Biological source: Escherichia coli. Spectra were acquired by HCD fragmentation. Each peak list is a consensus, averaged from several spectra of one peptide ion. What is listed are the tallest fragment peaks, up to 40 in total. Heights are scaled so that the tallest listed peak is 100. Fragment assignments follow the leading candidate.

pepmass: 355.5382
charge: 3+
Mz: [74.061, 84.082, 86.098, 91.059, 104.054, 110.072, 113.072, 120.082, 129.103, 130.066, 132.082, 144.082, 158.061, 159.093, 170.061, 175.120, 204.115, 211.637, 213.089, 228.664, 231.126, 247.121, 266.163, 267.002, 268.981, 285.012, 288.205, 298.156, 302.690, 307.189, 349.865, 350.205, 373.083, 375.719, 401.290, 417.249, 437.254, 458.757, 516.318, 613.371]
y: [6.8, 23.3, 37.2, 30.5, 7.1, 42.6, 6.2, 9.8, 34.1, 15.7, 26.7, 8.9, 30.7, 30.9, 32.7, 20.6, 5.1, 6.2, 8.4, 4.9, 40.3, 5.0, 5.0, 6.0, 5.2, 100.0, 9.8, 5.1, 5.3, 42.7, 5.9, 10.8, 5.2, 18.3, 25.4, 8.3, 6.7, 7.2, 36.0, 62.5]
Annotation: 84.082 imm K-NH3; 86.098 imm L/I; 110.072 imm H; 159.093 imm W; 175.120 y1; 213.089 PD internal; 266.163 KH internal; 288.205 y2; 298.156 b2-NH3; 307.189 y5^2+; 349.865 parent-NH3^3+; 375.719 y6^2+; 401.290 y3; 516.318 y4; 613.371 y5
Peptide: WKHPDLLR, 0.99
PTMs: none
Elemental formula: C50H77N15O11
Explained intensity: 47%